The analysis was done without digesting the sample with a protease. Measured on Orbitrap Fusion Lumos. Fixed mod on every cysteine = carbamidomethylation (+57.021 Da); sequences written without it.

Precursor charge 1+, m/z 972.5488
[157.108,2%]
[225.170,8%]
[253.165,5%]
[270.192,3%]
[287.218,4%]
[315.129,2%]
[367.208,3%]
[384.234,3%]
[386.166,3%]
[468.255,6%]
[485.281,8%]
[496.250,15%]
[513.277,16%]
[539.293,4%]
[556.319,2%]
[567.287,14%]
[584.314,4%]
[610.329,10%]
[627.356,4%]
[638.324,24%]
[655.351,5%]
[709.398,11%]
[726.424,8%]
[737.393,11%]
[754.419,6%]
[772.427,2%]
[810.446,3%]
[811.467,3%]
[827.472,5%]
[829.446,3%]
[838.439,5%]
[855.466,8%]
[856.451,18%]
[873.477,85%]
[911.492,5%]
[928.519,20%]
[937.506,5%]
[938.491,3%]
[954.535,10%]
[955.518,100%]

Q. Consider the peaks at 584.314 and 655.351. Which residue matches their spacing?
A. Between the peaks lies a gap of 71.037, matching alanine (A), for which the residue mass is 71.037.

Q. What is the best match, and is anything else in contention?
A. RLNEAAVTV (firm)

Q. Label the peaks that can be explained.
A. b2 = 270.19, internal NEA = 315.13, b3 = 384.23, internal NEAA = 386.17, a4 = 485.28, b4-NH3 = 496.25, b4 = 513.28, a5 = 556.32, b5-NH3 = 567.29, b5 = 584.31, a6 = 627.36, b6-NH3 = 638.32, b6 = 655.35, a7 = 726.42, b7-NH3 = 737.39, b7 = 754.42, a8 = 827.47, b8-NH3 = 838.44, b8 = 855.47, parent-H2O = 954.54, parent-NH3 = 955.52

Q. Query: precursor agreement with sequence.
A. The mass error is +1.6 ppm, as the calculated m/z is 972.5473.

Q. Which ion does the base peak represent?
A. Peak at m/z 955.518, assigned parent-NH3: the whole peptide after loss of ammonia.

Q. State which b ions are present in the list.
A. b2, b3, b4, b5, b6, b7 and b8.